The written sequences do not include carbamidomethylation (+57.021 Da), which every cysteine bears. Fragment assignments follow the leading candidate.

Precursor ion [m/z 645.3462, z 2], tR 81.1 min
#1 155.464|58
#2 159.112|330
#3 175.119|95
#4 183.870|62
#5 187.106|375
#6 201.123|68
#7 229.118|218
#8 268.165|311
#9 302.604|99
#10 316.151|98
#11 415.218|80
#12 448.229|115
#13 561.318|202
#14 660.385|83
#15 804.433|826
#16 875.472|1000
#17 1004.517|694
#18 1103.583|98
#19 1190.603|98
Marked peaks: y1 at 175.119, y3 at 448.229, y4 at 561.318, y5 at 660.385, y7 at 804.433, y8 at 875.472, y9 at 1004.517, y10 at 1103.583, y11 at 1190.603, b2 at 187.106, b4 at 415.218, b3-H2O at 268.165, a2 at 159.112, internal-LS at 201.123, internal-VE at 229.118, internal-SVE at 316.151
Sequence: VSVEAGSVLSWR, probability 99%
Precursor mass error: +0.2 ppm
Cleavages seen: 9 of 11
Order not fixed by the main ion series: G6-S7, S10-W11

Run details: Taxon: Microbacterium sp. Sample details: strain: Viu2A. Proteins were proteolysed with trypsin. Acquisition instrument: Q Exactive HF.